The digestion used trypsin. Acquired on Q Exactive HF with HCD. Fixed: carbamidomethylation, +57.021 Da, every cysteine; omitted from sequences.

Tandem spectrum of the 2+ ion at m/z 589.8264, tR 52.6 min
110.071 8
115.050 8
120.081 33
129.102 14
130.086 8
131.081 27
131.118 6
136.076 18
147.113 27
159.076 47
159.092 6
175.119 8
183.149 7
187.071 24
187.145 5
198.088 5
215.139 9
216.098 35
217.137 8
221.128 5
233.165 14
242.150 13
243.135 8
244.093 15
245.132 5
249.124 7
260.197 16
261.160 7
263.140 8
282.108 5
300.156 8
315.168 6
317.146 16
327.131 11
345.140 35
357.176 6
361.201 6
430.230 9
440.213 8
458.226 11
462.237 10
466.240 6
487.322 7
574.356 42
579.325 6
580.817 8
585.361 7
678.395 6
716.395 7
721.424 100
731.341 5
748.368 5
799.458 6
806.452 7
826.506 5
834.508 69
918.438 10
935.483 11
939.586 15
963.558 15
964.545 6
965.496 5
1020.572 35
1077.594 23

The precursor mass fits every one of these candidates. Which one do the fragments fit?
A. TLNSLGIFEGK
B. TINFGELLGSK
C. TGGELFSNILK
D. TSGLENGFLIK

TGGELFSNILK, candidate C.

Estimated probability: 99%
Assignments: 147.113 (y(1) +K); 260.197 (y(2) +L); 487.322 (y(4) +NI); 574.356 (y(5) +S); 721.424 (y(6) +F); 834.508 (y(7) +L); 963.558 (y(8) +E); 1020.572 (y(9) +G); 1077.594 (y(10) +G); 159.076 (b(2) +TG); 216.098 (b(3) +G); 345.140 (b(4) +E); 458.226 (b(5) +L); 129.102 (y(1)-H2O); 130.086 (y(1)-NH3); 198.088 (b(3)-H2O); 327.131 (b(4)-H2O); 440.213 (b(5)-H2O); 131.081 (a(2)); 317.146 (a(4)); 430.230 (a(5)); 580.817 (p-H2O²⁺); 115.050 (internal GG); 187.071 (internal GE); 215.139 (internal EL-CO); 233.165 (internal LF-CO); 243.135 (internal EL); 244.093 (internal GGE); 261.160 (internal LF); 300.156 (internal GEL); 315.168 (internal SNI); 357.176 (internal GGEL); 462.237 (internal LFSN); 120.081 (F immonium)